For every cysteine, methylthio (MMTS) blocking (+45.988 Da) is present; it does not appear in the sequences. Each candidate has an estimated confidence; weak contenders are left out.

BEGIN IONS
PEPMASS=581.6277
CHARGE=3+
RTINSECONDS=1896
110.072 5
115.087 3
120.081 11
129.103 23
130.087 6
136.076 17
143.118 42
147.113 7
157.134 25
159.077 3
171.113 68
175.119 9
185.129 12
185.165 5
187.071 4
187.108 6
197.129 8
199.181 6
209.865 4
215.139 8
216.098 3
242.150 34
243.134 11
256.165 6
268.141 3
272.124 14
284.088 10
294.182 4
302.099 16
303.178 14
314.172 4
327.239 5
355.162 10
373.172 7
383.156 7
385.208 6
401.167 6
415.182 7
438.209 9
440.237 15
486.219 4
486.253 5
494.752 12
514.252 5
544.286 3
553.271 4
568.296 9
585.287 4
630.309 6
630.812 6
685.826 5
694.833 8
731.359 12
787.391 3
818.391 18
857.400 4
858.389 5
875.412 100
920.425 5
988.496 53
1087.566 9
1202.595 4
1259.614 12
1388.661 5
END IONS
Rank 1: none found
Neutral mass: 1741.861 Da

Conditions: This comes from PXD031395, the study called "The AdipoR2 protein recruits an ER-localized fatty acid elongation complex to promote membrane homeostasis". Species listed for the study: Caenorhabditis elegans and Homo sapiens. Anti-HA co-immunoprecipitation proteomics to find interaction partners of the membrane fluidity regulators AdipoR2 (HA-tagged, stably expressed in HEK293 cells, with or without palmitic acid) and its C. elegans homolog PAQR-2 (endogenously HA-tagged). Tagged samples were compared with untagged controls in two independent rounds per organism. Conditions of this sample: strain: HEK293; material: cells; extract: anti-HA immunoprecipitate; method: Q Exactive HF, HCD. Proteins were subjected to digestion with trypsin. Fragment ions were generated by HCD.